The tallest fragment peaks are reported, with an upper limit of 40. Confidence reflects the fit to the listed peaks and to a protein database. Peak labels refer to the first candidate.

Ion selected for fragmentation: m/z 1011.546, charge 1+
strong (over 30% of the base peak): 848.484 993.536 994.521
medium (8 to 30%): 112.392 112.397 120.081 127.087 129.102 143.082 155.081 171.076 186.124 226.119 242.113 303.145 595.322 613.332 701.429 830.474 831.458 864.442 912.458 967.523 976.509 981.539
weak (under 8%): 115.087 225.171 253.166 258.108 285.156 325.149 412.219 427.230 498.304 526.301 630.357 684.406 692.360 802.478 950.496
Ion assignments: b4-NH3 427.230, b5-NH3 526.301, b6-NH3 613.332, b6 630.357, a8 802.478, b8 830.474, precursor-H2O 993.536, precursor-NH3 994.521
Peptide call: RLSSVSVTY
Estimated confidence: 0.90
Formula: C44H74N12O15 | Theoretical neutral mass: 1010.5397 Da | Explained intensity: 30% | Bonds covered: 2 of 8 | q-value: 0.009 | Neutral mass: 1010.539 Da | Order not fixed by the main ion series: R1-S6, V7-T8

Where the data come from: The material is from Homo sapiens. The study maps HLA class I peptides presented by primary hepatocytes isolated from liver tissue of patients with HBV infection and/or hepatocellular carcinoma, to find HBV-derived and tumour-associated antigen peptides for immunotherapy. Hepatocytes from tumour-free and tumour tissues were isolated without perfusion, HLA-I complexes were immunoprecipitated, and the eluted peptides were identified by LC-MS/MS. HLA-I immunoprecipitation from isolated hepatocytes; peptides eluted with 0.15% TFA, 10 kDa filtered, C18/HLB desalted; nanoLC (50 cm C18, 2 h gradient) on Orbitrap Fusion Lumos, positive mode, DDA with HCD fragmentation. Sample details: extract: HLA-I bound peptides (immunoprecipitation). These are peptides measured without any protease digest. Instrument: Orbitrap Fusion Lumos, HCD.